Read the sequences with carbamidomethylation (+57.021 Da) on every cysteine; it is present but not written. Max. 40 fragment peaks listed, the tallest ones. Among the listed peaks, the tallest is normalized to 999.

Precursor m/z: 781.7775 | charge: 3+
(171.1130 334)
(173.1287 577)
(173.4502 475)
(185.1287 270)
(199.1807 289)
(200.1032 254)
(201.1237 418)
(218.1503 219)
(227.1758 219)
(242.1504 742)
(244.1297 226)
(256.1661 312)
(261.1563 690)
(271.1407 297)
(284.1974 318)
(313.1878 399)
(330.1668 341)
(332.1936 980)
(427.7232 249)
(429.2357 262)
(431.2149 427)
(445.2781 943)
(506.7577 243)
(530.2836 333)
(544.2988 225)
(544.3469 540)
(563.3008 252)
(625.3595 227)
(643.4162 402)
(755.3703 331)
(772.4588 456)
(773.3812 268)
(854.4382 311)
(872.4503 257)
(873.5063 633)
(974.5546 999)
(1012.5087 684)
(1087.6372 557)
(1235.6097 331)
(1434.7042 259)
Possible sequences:
1. AAIQNSTSVASLLLTTEVVIANK 99%
Mods: none; Calculated mass: 2342.3057 Da; Precursor mass error: +2.1 ppm; Matched intensity: 80%; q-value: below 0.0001; From protein: Chaperonin GroEL (groEL, Q8R5X7); Species: Fusobacterium nucleatum; Measured neutral mass: 2342.311 Da; Order not shown by the fragments: A1-I3, Q4-S8, A10-L13, N22-K23
Interpreted peaks:
171.1130,int. VA
173.1287,int. SL-CO
185.1287,int. AI
199.1807,int. LL-CO
201.1237,int. SL
227.1758,int. LL
242.1504,int. IQ
244.1297,y2-NH3
256.1661,b3
261.1563,y2
284.1974,int. VIA
313.1878,int. AIQ
330.1668,int. TEV
332.1936,y3
429.2357,int. TEVV
431.2149,int. TTEV
445.2781,y4
544.3469,y5
643.4162,y6
755.3703,b8-H2O
772.4588,y7
773.3812,b8
854.4382,b9-H2O
872.4503,b9
873.5063,y8
974.5546,y9
1012.5087,b11-H2O
1087.6372,y10

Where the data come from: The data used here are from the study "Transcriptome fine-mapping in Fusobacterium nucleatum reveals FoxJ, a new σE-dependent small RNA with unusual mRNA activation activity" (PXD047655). Origin (species): Fusobacterium nucleatum subsp. nucleatum ATCC 23726. enzyme=trypsin. Instrument: Orbitrap Fusion; fragmentation: HCD.